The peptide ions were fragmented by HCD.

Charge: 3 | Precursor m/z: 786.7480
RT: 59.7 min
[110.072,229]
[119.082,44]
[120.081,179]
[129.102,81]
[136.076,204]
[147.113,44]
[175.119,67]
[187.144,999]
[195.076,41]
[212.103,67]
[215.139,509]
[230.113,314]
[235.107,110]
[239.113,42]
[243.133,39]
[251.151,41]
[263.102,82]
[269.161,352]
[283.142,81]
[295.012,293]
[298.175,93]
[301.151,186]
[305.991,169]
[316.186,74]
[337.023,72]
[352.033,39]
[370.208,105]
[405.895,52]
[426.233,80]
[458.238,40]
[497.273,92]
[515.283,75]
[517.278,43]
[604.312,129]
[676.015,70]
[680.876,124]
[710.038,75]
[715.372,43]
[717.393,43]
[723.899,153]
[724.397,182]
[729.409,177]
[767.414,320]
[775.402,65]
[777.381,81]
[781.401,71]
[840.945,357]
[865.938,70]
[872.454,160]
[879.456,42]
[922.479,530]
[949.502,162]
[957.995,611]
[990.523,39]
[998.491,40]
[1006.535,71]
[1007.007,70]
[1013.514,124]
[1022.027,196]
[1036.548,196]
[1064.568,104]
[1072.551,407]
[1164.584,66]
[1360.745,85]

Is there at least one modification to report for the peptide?
No, there is none to report.

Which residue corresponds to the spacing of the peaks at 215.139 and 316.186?
Gap 101.047: threonine (T), residue mass 101.048.

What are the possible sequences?
TLTQAYFSPERPLHLSFTHL (confident)

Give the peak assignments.
110.072 [imm H], 120.081 [imm F], 136.076 [imm Y], 187.144 [a2], 212.103 [internal-TQ-H2O], 215.139 [b2], 230.113 [internal-TQ], 235.107 [internal-AY], 239.113 [internal-TH], 251.151 [y2-H2O], 269.161 [y2], 283.142 [internal-TQA-H2O], 298.175 [b3-H2O], 301.151 [internal-TQA], 316.186 [b3], 370.208 [y3], 426.233 [b4-H2O], 497.273 [b5-H2O], 515.283 [b5], 517.278 [y4], 604.312 [y5], 715.372 [y18 3+], 717.393 [y6], 723.899 [y12 2+], 724.397 [y12 2+ isotope], 767.414 [y13 2+], 840.945 [y14 2+], 922.479 [y15 2+], 957.995 [y16 2+], 1013.514 [y17-NH3 2+], 1022.027 [y17 2+], 1072.551 [y18 2+]